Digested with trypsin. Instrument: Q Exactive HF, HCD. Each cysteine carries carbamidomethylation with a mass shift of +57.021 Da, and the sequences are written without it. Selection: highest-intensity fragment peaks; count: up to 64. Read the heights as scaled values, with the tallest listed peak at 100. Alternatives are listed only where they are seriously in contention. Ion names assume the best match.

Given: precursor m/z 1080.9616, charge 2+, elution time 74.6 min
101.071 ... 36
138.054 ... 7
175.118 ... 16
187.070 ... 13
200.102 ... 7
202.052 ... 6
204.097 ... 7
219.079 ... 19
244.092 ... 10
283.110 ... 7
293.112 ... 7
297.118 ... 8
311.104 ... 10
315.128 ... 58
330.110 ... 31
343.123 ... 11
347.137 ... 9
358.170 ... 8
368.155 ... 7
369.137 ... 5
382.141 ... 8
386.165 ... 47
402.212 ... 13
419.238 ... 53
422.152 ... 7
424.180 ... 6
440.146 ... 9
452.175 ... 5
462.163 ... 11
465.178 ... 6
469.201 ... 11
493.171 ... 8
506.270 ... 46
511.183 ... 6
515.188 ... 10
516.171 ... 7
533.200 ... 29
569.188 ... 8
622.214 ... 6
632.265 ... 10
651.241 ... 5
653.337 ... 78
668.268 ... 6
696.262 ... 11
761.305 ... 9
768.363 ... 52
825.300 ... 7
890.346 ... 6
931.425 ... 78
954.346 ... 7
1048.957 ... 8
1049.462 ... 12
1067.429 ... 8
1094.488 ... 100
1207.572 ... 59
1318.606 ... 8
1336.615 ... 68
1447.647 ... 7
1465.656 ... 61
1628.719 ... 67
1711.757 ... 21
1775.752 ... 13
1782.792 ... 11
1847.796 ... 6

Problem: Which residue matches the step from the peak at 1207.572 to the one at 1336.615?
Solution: The difference is 129.043, which corresponds to glutamate (E), residue mass 129.043.

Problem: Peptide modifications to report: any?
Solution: Yes. To report: oxidation on M5.

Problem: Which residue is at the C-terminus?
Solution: Arginine (R)

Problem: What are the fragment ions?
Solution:
- imm(Q), 101.07
- y1, 175.12
- b2, 187.07
- int(QA), 200.10
- int(AM[Oxidation]), 219.08
- int(DQ), 244.09
- int(M[Oxidation]Y-CO), 283.11
- int(YE), 293.11
- b3-H2O, 297.12
- int(M[Oxidation]Y), 311.10
- b3, 315.13
- int(QAM[Oxidation]), 347.14
- a4, 358.17
- b4-H2O, 368.16
- b4-NH3, 369.14
- int(AM[Oxidation]Y), 382.14
- b4, 386.17
- y3-NH3, 402.21
- y3, 419.24
- int(YEE), 422.15
- int(M[Oxidation]YE), 440.15
- int(DQAM[Oxidation]), 462.16
- b5-CH4SO, 469.20
- y4, 506.27
- int(AM[Oxidation]YE), 511.18
- b5-H2O, 515.19
- b5-NH3, 516.17
- b5, 533.20
- int(M[Oxidation]YEE), 569.19
- b6-CH4SO, 632.27
- y5, 653.34
- a6, 668.27
- b6, 696.26
- b7-CH4SO, 761.31
- y6, 768.36
- b7, 825.30
- b8-CH4SO, 890.35
- y7, 931.43
- b8, 954.35
- prec-CH4SO 2+, 1048.96
- prec-CH4SO 2+ iso1, 1049.46
- b9, 1067.43
- y8, 1094.49
- y9, 1207.57
- y10-H2O, 1318.61
- y10, 1336.62
- y11-H2O, 1447.65
- y11, 1465.66
- y12, 1628.72
- y13-CH4SO, 1711.76
- y13, 1775.75
- y14-CH4SO, 1782.79

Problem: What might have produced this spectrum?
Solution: ADQAM[Oxidation]YEELYYDFSPFR - 0.99

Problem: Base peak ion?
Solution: m/z 1094.488 is identified as y8, representing the last 8 residues (YYDFSPFR), charge 1+.

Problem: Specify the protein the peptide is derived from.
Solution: DELTA-actitoxin-Afr1c (A0A515MEN7), residues 128 to 144.